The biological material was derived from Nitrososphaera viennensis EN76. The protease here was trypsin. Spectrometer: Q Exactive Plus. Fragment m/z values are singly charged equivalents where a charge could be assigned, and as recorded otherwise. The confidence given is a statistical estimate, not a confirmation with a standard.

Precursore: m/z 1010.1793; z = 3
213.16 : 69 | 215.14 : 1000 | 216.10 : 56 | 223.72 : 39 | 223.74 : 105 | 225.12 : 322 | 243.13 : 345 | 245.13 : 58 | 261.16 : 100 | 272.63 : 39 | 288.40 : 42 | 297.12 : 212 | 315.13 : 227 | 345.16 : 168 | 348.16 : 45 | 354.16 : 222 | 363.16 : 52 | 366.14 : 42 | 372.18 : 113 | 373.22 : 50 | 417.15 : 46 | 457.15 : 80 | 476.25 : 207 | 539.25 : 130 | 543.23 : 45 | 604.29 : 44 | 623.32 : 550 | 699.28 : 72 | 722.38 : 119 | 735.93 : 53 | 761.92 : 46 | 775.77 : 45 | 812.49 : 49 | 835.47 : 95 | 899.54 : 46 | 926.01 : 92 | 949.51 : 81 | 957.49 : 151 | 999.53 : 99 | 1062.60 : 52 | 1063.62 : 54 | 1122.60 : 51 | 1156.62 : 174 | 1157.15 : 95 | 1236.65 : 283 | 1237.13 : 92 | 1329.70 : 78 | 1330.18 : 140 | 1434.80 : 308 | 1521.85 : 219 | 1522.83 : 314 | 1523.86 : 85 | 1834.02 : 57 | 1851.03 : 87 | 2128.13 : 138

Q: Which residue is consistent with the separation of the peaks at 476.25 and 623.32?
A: Gap of 147.07 observed, consistent with residue mass 147.07 for phenylalanine (F).

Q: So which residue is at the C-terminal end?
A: K = lysine.

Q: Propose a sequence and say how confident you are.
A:
1. ELEGQC[Carbamidomethyl]ALMFTNISPFKLNLVFSQNK - confident, 99%

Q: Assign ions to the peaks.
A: y2 = 261.16, y4 = 476.25, y5 = 623.32, y6 = 722.38, y7 = 835.47, y8 = 949.51, y9 = 1062.60, y12 = 1434.80, y13 = 1521.85, y18 = 2128.13, y20^2+ = 1156.62, y21^2+ = 1236.65, b2 = 243.13, b3 = 372.18, b2-H2O = 225.12, b3-H2O = 354.16, b5-H2O = 539.25, b6-H2O = 699.28, a2 = 215.14, int(LV) = 213.16, int(TN) = 216.10, int(LM) = 245.13, int(EGQ-H2O) = 297.12, int(EGQ) = 315.13, int(C[Carbamidomethyl]AL) = 345.16, int(GQC[Carbamidomethyl]A) = 417.15

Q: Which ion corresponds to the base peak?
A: At m/z 215.14 the ion is a2, which denotes the first 2 residues (EL), charge 1+, minus CO.

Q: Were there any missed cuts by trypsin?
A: 1, C-terminal to K17.

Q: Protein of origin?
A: Large ribosomal subunit protein uL10 (rpl10p, A0A060HH77), residues 87 to 112.

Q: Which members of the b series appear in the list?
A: b2 and b3.